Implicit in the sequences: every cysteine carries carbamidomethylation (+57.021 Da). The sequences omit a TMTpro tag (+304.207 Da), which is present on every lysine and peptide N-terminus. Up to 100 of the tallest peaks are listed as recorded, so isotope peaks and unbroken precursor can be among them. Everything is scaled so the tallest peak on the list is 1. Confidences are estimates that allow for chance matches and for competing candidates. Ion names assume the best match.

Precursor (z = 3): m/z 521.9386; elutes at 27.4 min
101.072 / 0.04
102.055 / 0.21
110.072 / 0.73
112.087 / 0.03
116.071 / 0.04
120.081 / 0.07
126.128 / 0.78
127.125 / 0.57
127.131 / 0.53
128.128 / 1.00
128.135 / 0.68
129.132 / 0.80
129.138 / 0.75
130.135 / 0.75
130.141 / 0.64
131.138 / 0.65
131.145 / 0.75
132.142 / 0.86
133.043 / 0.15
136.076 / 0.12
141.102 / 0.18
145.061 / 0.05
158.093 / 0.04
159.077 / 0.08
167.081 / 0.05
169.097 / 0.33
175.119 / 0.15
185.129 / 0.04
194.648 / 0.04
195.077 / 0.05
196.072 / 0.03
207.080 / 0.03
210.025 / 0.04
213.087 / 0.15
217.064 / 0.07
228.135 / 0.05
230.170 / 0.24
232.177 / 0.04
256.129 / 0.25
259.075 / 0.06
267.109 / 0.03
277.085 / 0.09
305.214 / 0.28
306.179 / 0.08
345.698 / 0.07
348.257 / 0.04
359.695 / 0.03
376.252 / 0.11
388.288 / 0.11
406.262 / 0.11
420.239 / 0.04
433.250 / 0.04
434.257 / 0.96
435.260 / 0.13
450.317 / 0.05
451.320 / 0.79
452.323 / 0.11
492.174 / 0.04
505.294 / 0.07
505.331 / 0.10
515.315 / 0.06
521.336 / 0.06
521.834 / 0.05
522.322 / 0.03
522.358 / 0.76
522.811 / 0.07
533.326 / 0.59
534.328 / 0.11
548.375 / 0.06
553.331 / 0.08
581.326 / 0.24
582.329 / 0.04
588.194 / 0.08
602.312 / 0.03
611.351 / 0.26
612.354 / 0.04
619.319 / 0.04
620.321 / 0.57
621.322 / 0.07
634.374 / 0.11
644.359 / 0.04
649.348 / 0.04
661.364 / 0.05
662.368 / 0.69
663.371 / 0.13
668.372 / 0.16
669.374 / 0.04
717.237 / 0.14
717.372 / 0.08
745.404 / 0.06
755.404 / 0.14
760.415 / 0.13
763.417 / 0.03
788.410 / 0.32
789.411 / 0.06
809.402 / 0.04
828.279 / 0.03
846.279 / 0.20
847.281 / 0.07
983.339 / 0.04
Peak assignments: 128.13 tag reporter, 434.26 b1, 132.14 tag reporter, 129.13 tag reporter, 451.32 y1, 126.13 tag reporter, 131.15 tag reporter, 129.14 tag reporter, 130.14 tag reporter, 662.37 b3, 128.14 tag reporter, 131.14 tag reporter, 130.14 tag reporter, 533.33 b2, 127.13 tag reporter, 127.13 tag reporter, 305.21 tag ion, 611.35 y2, 102.06 E immonium, 668.37 y3, 133.04 C(cam) immonium, 755.40 y4, 435.26 b1 iso1, 663.37 b3 iso1, 452.32 y1 iso1, 406.26 a1, 634.37 a3, 534.33 b2 iso1, 505.33 a2, 306.18 y2^2, 745.40 b4-CH4SO, 515.32 b2-H2O, 612.35 y2 iso1, 809.40 b4, 644.36 b3-H2O, 669.37 y3 iso1
Candidate: EVEM[+15.9949]SGCK
Certainty: secure, 99%
Other possibilities: nothing close
PTMs: oxidation on M4; Chemical formula: C52[13C]14H112N12[15N]4O22S2; Calculated mass: 1562.7930 Da; Precursor neutral mass: 1562.794 Da

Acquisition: The origin of the sample is Arabidopsis thaliana. Sample conditions: material: seedlings; medium: MS solid medium. Proteins were proteolysed with trypsin. Mass spectrometer Q Exactive HF, fragmentation HCD.